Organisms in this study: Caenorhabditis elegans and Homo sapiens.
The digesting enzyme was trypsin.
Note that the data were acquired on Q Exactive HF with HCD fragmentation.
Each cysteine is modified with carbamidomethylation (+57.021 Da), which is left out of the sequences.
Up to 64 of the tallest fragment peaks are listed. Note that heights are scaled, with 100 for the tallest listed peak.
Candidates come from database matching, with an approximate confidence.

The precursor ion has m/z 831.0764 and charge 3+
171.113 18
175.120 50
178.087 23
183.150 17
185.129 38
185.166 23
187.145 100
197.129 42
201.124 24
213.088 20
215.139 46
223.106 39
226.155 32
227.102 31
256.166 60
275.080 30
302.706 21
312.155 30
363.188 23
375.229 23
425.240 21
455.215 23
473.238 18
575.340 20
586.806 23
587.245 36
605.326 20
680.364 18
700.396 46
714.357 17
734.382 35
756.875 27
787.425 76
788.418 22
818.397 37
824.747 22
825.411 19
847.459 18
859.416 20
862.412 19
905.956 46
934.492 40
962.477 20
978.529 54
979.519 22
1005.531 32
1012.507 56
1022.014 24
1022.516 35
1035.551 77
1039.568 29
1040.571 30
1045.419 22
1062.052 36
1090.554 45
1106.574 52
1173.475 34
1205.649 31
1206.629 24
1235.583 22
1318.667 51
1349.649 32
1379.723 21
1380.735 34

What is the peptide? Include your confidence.
#1 NCDTKPAEEQIVTAFPDVITDK	99%

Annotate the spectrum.
ion	m/z
b2	275.080
int(PDV)	312.155
y3	363.188
int(PDVI)	425.240
y5	575.340
b10²⁺	587.245
y7	787.425
y14²⁺	788.418
precursor-NH3³⁺	825.411
y8	934.492
y9	1005.531
b9	1045.419
y10	1106.574
b10	1173.475
y11	1205.649

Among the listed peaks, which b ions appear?
b2, b9 and b10.

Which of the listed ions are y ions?
y3, y5, y7, y8, y9, y10, y11 and y14.

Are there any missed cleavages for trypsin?
No site was missed.